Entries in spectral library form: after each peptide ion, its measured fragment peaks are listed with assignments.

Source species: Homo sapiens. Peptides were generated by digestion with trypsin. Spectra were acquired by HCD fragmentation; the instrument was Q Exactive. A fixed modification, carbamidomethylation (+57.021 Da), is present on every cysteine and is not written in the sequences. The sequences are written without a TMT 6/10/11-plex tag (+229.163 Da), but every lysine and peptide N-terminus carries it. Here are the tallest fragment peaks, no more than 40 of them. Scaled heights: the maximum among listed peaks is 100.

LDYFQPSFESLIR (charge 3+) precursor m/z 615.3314
```text
120.081;74 [imm(F)]
136.076;7 [imm(Y)]
157.097;6 [internal-PS-CO]
167.081;4 [internal-PS-H2O]
175.119;15 [y1]
185.092;6 [internal-PS]
207.113;5
209.103;3
230.170;18 [tag ion]
248.181;12
271.176;4 [y2-NH3]
315.259;5 [a1]
343.254;8 [b1]
364.150;4 [internal-SFE]
376.276;7
458.281;100 [b2]
488.319;17 [y4]
513.335;6
515.303;18
584.371;4
586.339;12
593.350;22 [a3]
595.292;11
617.362;9 [y5]
621.345;73 [b3]
726.333;17
727.336;17
740.418;13 [a4]
764.430;16 [y6]
768.413;20 [b4]
785.440;7
839.418;15
840.420;18
851.462;17 [y7]
868.477;4 [a5]
896.470;8 [b5]
930.505;6 [y8-H2O]
939.491;4
948.515;41 [y8]
1059.551;4 [y9-NH3]
```
Estimated confidence: very high, 99%